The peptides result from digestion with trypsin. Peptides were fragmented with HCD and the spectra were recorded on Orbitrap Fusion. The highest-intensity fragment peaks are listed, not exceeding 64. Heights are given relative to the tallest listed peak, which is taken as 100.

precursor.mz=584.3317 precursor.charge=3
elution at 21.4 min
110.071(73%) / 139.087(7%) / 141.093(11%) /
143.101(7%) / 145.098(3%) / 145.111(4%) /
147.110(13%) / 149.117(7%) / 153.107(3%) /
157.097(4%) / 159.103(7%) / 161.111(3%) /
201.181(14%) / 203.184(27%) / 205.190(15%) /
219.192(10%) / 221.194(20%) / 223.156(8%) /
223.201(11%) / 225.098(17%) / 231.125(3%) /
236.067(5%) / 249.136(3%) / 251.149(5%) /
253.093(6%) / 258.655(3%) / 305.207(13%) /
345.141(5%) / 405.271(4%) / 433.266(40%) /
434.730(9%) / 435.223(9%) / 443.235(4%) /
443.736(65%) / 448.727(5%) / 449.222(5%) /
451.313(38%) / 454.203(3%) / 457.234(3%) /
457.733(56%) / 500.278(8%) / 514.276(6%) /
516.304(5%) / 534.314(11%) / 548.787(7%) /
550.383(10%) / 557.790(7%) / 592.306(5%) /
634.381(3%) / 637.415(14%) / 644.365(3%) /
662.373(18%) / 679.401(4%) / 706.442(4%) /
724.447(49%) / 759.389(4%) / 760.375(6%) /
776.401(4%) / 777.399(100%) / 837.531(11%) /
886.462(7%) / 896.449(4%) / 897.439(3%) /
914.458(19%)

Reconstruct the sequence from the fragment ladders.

Charge 3+ and m/z 584.3317 put the neutral mass of the precursor at 1749.973 Da.

From the C-terminus, the y series, with water plus one proton (19.018) as its origin:
y1 451.313: +432.295 = K(+304.21)
y2 550.383: +99.070 = V
y3 637.415: +87.032 = S
y4 724.447: +87.032 = S
y5 837.531: +113.084 = L/I
The whole peptide (MH+) lies 913.45 above the last y ion, matching a gap of unknown composition

b ladder (N-terminus first), start = proton (1.007):
b1 433.266: +432.259 = Q with the terminal +304.21
b2 534.314: +101.048 = T
b3 662.373: +128.059 = Q
b4 777.399: +115.026 = D
b5 914.458: +137.059 = H

The spectrum matches (+304.21)-QTQDHISSVK(+304.21), whose calculated mass is 1749.983 Da. These steps cannot tell L from I.

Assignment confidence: 99%
Peaks accounted for: 110.071 is immonium H; 223.156 is internal HI-CO; 225.098 is internal DH-CO; 251.149 is internal HI; 253.093 is internal DH; 345.141 is internal TQD; 405.271 is a1; 433.266 is b1; 448.727 is b5-H2O++; 449.222 is b5-NH3++; 451.313 is y1; 457.733 is b5++; 514.276 is b6++; 516.304 is b2-H2O; 534.314 is b2; 548.787 is b7-H2O++; 550.383 is y2; 557.790 is b7++; 592.306 is b8-H2O++; 634.381 is a3; 637.415 is y3; 644.365 is b3-H2O; 662.373 is b3; 706.442 is y4-H2O; 724.447 is y4; 759.389 is b4-H2O; 760.375 is b4-NH3; 777.399 is b4; 837.531 is y5; 886.462 is a5; 896.449 is b5-H2O; 897.439 is b5-NH3; 914.458 is b5